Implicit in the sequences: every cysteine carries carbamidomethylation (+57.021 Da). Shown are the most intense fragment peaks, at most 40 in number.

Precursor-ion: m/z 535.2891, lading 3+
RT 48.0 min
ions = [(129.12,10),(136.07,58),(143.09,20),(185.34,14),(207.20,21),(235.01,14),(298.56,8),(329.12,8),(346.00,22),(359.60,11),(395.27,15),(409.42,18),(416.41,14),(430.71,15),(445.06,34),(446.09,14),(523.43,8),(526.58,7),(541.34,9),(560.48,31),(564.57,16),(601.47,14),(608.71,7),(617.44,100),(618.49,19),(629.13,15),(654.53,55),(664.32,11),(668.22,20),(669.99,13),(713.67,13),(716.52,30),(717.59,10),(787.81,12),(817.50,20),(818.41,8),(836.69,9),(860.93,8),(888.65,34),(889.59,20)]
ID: TRVPSIYAVGDVNGR 99%
Theoretical neutral mass: 1602.8478 Da
Intensity explained: 57%
Neutral mass: 1602.845 Da
Residues the ladder does not order: T1-S5, D11-R15
Peak labels: immonium Y at 136.07 | b7++ at 409.42 | b8++ at 445.06 | b5 at 541.34 | y5 at 560.48 | y6 at 617.44 | y6 iso1 at 618.49 | b6 at 654.53 | y7 at 716.52 | y7 iso1 at 717.59 | b7 at 817.50 | b7 iso1 at 818.41 | b8 at 888.65 | b8 iso1 at 889.59

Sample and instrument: Organism: Methylorubrum extorquens PA1. The sample: strain: PA1; material: bacterial cells. Proteolytic enzyme: trypsin. Spectra were acquired by HCD fragmentation; the instrument was Orbitrap Fusion. Fragment m/z values are accurate only to about 0.5.